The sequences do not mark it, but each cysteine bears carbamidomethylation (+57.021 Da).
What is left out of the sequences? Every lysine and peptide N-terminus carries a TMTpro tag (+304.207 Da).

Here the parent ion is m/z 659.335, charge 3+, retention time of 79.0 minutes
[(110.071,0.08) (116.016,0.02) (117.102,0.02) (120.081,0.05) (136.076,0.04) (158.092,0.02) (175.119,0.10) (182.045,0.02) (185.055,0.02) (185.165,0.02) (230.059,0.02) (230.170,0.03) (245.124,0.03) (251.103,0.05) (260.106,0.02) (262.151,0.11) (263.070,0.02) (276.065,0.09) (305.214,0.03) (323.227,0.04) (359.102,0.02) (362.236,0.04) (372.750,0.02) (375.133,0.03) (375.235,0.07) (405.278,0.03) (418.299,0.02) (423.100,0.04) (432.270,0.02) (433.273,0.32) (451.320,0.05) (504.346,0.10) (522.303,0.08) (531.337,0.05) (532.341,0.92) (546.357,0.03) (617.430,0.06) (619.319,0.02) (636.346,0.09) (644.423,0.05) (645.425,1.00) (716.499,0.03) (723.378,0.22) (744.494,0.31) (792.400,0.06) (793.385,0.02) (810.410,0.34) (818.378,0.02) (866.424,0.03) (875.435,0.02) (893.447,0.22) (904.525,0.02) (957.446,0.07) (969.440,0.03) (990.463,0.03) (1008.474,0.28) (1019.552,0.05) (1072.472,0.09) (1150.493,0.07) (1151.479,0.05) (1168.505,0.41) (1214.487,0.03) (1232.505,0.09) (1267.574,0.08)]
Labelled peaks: 645.425 b4+, 532.341 b3+, 1168.505 y10-CH4SO+, 810.410 y7+, 433.273 b2+, 744.494 b5+, 1008.474 y9-CH4SO+, 893.447 y8-CH4SO+, 723.378 y6+, 262.151 y2+, 175.119 y1+, 504.346 a3+, 636.346 y5+, 1232.505 y10+, 1072.472 y9+, 276.065 int CD, 522.303 y4+, 1267.574 y11-CH4SO+, 957.446 y8+, 375.235 y3+, 617.430 a4+, 792.400 y7-H2O+, 120.081 Imm-F, 1019.552 b7+, 423.100 int CDM(ox), 362.236 b1+, 405.278 a2+, 716.499 a5+, 375.133 int VCD, 305.214 intact tag, 1214.487 y10-H2O+, 245.124 y2-NH3+, 904.525 b6+, 619.319 y5-NH3+, 793.385 y7-NH3+, 260.106 int VC, 263.070 int DM(ox), 158.092 y1-NH3+
Proposed peptides:
1. GAVLVCDM(ox)SSNFLSR - 0.99
Mods: oxidation on M8 | Elemental formula: C77[13C]7H139N21[15N]2O27S2 | Calculated mass: 1974.9828 Da | Share of listed intensity explained: 86% | Backbone bonds with an ion: 14 of 14 | Protein: Phosphoserine aminotransferase (Psat1, A0A0G2KAC0) | Organism: Rattus norvegicus | Observed mass: 1974.983 Da | Residues whose order the peaks leave open: none

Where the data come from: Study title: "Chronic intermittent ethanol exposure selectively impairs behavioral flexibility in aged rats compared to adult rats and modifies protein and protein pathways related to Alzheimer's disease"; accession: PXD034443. The biological source of the sample is Rattus norvegicus. Sample conditions: material: hippocampus; time: young adult (8 weeks old at start); tmt mix: ethanol gavage and water gavage rats; fraction: 9. The digestion used trypsin. Tandem mass spectra were obtained on Q Exactive HF.